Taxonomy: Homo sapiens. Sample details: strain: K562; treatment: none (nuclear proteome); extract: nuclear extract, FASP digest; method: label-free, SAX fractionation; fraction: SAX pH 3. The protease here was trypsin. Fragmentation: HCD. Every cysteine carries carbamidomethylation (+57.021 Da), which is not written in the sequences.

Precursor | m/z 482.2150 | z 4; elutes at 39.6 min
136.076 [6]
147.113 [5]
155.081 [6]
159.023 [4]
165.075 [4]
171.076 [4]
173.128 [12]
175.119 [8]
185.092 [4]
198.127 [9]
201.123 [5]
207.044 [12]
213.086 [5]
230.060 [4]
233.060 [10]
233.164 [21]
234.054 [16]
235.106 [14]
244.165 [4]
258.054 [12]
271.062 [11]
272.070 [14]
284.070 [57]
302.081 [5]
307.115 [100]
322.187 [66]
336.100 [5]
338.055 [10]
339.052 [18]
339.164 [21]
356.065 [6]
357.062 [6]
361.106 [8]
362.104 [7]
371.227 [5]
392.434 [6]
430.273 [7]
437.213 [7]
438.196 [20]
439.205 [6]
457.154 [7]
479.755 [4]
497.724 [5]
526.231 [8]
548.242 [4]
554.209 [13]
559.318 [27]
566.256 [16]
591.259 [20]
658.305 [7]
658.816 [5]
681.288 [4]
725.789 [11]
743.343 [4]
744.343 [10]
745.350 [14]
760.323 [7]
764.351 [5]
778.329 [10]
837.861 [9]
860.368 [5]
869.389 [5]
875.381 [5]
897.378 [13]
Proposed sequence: GPPDEDFRHPPDEDFR
Certainty: 0.99
Alternatives: -
PTMs: none | Molecular formula: C84H116N24O29 | Monoisotopic mass: 1924.8340 Da | Mass error: -1.6 ppm | Bonds covered: 10 of 15 | Protein: RNA-binding protein 12B (RBM12B, Q8IXT5) | Species: Homo sapiens
What each peak is: 155.081 = b2+ | 175.119 = y1+ | 322.187 = y2+ | 437.213 = y3+ | 438.196 = y7++ | 439.205 = y10+++ | 457.154 = int(PDED) | 497.724 = y8-H2O++ | 526.231 = b9++ | 548.242 = y4-H2O+ | 554.209 = int(PPDED) | 566.256 = y4+ | 591.259 = y14+++ | 658.305 = y10++ | 681.288 = y5+ | 760.323 = y6-H2O+ | 778.329 = y6+ | 837.861 = y13++ | 875.381 = y7+ | 897.378 = b8-NH3+